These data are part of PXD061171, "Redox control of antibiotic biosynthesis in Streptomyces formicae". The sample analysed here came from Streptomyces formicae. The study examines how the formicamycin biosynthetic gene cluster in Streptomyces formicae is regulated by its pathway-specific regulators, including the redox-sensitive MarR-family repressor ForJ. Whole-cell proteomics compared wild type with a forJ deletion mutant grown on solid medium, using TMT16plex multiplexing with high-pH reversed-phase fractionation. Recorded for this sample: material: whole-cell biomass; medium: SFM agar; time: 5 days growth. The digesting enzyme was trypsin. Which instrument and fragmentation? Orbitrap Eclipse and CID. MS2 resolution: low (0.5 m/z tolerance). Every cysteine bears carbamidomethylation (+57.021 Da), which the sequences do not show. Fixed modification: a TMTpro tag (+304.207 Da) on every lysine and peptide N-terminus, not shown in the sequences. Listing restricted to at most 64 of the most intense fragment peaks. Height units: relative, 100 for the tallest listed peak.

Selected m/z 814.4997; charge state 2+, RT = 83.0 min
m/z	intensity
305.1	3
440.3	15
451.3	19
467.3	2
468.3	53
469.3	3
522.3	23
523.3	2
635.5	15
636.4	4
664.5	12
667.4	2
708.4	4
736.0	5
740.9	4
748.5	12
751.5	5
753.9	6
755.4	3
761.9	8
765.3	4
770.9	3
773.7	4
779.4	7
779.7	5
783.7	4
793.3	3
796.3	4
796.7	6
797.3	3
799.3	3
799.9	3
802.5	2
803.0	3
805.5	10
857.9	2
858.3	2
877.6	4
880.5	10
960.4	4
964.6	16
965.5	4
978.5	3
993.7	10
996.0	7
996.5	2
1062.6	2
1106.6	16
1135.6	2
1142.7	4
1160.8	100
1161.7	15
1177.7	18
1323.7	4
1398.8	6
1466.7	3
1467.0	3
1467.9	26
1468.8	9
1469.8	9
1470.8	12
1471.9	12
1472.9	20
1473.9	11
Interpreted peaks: 440.3 [a1] | 451.3 [y1] | 468.3 [b1] | 469.3 [b1 isotope] | 522.3 [y2] | 523.3 [y2 isotope] | 635.5 [y3] | 664.5 [b3] | 748.5 [y4] | 751.5 [b4] | 805.5 [prec-H2O++] | 877.6 [y5] | 880.5 [b5] | 964.6 [y6] | 965.5 [y6 isotope] | 993.7 [b6] | 1106.6 [b7] | 1142.7 [y8-H2O] | 1160.8 [y8] | 1161.7 [y8 isotope] | 1177.7 [b8]
Assignment: YPVSEILAK (prob. 99%)
Modifications: only the fixed ones; Precursor mass error: +0.4 ppm; Intensity explained: 61%; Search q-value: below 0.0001; Measured neutral mass: 1626.985 Da